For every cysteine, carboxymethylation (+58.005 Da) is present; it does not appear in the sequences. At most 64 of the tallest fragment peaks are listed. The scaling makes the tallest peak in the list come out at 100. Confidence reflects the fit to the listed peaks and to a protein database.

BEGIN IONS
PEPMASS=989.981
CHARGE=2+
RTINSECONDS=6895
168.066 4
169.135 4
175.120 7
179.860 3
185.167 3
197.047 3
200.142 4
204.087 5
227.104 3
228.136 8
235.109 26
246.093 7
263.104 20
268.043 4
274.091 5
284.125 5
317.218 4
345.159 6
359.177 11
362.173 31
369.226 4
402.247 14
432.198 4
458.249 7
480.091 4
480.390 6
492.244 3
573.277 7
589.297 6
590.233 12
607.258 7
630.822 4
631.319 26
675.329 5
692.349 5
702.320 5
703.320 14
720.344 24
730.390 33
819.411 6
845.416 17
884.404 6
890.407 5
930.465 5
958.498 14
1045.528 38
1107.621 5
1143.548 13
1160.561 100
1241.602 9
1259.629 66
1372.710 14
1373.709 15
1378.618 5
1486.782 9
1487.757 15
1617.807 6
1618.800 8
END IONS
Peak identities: y1 +R at 175.120; y3 +NI at 402.247; y6 +GGD at 631.319; y7 +V at 730.390; y8 +D at 845.416; y9 +L at 958.498; y10 +S at 1045.528; y11 +N(deam) at 1160.561; y12 +V at 1259.629; y13 +L at 1372.710; y15 +MN at 1617.807; b2 +DF at 263.104; b3 +V at 362.173; b5 +MN at 607.258; b6 +L at 720.344; b7 +V at 819.411; b5-17 at 590.233; b6-17 at 703.320; a2 at 235.109; a6 at 692.349; internal-NL-28 at 200.142; internal-NL at 228.136; internal-MN at 246.093; internal-VMN at 345.159; internal-MNL at 359.177; internal-VMNL at 458.249; y13 isotope at 1373.709; y15 isotope at 1618.800
Proposed peptide: DFVMNLVN(deam)SLDVGGDNIR, very high, 99%
Theoretical neutral mass: 1977.9466 Da
Explained intensity: 77%
Cleavages seen: 12 of 17
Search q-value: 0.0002
Neutral mass: 1977.947 Da
Residues whose order the peaks leave open: D1-F2, M4-N5, G13-D15, N16-I17

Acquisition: The specimen is from Sus scrofa. Recorded for this sample: material: vocal fold; treatment: decellularized. The peptides result from digestion with trypsin. MS used: Orbitrap Fusion.